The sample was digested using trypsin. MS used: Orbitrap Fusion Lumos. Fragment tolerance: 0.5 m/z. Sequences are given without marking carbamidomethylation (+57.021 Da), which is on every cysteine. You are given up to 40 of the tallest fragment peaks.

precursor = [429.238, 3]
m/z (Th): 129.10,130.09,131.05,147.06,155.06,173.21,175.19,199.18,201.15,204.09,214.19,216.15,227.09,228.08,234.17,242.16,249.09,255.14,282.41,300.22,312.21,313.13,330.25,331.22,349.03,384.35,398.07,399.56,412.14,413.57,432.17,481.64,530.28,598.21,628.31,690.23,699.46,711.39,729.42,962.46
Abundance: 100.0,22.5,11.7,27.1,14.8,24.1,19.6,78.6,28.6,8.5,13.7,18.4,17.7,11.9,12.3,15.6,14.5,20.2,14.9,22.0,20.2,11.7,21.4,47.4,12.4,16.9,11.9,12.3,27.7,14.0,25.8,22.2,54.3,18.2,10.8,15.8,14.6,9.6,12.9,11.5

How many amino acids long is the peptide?
Peptide length = 12 residues.

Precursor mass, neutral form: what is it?
1284.692 Da, calculated as (m/z − 1.00728) × 3.

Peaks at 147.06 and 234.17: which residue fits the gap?
The gap is 87.11, which matches serine (S), residue mass 87.03.

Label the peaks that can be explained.
129.10 -> y1-H2O | 147.06 -> y1 | 199.18 -> a2 | 227.09 -> b2 | 234.17 -> y2 | 331.22 -> y3 | 432.17 -> y4 | 481.64 -> y9²⁺ | 530.28 -> y10²⁺ | 690.23 -> y6 | 962.46 -> y9

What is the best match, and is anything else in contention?
IIPGSKEETPSK, probability 0.99

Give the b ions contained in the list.
b2.

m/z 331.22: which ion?
At m/z 331.22: y3, corresponding to the last 3 residues (PSK), charge 1+.

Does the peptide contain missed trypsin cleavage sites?
The count is 1, after K6.